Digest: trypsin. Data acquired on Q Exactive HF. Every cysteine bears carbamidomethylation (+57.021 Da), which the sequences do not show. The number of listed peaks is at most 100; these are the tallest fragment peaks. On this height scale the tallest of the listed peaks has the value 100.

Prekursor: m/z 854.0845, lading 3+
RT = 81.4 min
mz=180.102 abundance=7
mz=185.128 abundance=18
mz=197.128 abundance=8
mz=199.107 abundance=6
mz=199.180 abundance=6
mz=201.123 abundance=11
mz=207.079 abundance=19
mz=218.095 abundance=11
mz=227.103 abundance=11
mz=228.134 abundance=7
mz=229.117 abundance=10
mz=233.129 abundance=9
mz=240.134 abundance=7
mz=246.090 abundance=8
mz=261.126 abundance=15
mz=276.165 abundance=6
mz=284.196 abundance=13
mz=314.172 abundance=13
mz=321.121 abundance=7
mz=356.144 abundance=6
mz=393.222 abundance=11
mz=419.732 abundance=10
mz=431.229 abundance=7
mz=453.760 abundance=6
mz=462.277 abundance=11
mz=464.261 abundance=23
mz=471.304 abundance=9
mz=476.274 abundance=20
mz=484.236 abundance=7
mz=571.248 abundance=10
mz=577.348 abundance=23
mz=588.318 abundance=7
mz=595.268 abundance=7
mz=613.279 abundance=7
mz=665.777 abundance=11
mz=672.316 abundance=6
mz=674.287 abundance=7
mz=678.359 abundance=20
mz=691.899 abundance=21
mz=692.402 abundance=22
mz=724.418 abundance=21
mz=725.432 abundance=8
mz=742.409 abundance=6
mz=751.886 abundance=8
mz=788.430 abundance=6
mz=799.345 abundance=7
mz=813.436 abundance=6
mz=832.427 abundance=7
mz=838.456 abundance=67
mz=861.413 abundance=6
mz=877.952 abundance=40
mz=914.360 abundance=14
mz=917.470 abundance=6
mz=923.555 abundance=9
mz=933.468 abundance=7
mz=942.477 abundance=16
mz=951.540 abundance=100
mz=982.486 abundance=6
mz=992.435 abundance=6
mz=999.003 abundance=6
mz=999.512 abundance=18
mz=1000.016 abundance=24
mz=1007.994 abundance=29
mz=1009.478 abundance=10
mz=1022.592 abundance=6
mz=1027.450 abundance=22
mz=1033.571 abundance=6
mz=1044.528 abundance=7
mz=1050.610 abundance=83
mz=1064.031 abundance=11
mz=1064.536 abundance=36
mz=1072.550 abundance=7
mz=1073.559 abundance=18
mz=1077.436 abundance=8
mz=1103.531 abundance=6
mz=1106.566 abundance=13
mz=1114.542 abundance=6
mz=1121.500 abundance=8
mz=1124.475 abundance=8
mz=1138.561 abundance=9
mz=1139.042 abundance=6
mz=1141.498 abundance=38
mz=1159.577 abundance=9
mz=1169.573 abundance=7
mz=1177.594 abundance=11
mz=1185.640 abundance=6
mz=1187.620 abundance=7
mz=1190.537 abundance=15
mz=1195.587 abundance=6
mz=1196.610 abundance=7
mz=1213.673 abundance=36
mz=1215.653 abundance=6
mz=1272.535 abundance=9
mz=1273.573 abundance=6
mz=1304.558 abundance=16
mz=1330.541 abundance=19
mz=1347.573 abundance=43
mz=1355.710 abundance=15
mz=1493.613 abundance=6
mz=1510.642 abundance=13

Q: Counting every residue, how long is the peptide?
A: Its length is 23 residues.

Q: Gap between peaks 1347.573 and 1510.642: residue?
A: A gap of 163.069 fits tyrosine (Y), residue mass 163.063.

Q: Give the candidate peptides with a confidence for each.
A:
  AALHALFNLVYPEEKEGEDLNMG 99%

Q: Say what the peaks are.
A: 207.079 (y2), 321.121 (y3), 356.144 (PEE internal), 393.222 (b4), 419.732 (b8++), 464.261 (b5), 476.274 (b9++), 577.348 (b6), 613.279 (PEEKE internal), 665.777 (y12-NH3++), 674.287 (y12++), 724.418 (b7), 838.456 (b8), 933.468 (b17-NH3++), 951.540 (b9), 992.435 (y9), 1033.571 (b10-NH3), 1050.610 (b10), 1064.031 (b19++), 1177.594 (b21++), 1213.673 (b11), 1330.541 (y12-NH3), 1347.573 (y12), 1493.613 (y13-NH3), 1510.642 (y13)

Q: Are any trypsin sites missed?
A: 1, C-terminal to K15.

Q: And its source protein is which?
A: DRBM domain-containing protein (A0A7M7Q5W0), residues 473 to 495 (other genes whose proteins hold it: 4).

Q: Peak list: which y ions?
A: y2, y3, y9, y12 and y13.